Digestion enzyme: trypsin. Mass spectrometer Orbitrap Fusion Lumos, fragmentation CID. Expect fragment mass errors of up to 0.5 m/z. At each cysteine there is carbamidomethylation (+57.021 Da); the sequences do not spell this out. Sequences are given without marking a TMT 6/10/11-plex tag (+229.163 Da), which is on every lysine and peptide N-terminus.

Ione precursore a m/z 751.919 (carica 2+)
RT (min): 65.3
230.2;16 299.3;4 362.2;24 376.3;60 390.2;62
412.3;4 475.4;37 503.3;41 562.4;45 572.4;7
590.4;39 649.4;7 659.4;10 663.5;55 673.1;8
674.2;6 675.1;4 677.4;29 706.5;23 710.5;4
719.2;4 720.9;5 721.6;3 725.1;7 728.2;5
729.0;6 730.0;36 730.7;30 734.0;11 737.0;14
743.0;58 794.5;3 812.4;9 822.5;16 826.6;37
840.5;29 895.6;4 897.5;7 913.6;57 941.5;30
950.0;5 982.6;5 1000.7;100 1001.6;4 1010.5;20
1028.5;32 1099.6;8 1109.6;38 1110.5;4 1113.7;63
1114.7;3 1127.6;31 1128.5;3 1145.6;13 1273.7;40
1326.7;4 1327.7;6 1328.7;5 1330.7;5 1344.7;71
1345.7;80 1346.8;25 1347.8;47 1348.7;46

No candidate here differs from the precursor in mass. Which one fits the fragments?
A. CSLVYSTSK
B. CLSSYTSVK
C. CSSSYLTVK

B, which is CLSSYTSVK. In terms of matched b and y ions, the counts are 6 for A, 16 for B and 6 for C.

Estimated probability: 0.99
Fragment ions:
362.2 → a1
376.3 → y1
390.2 → b1
475.4 → y2 or a2
503.3 → b2
562.4 → y3 or a3
572.4 → b3-H2O
590.4 → b3
649.4 → a4
659.4 → b4-H2O
663.5 → y4
677.4 → b4
743.0 → p-H2O++
812.4 → a5
822.5 → b5-H2O
826.6 → y5
840.5 → b5
895.6 → y6-H2O
913.6 → y6
941.5 → b6
982.6 → y7-H2O
1000.7 → y7
1001.6 → y7 isotope
1010.5 → b7-H2O
1028.5 → b7
1099.6 → a8
1109.6 → b8-H2O
1110.5 → b8-H2O isotope
1113.7 → y8
1114.7 → y8 isotope
1127.6 → b8
1128.5 → b8 isotope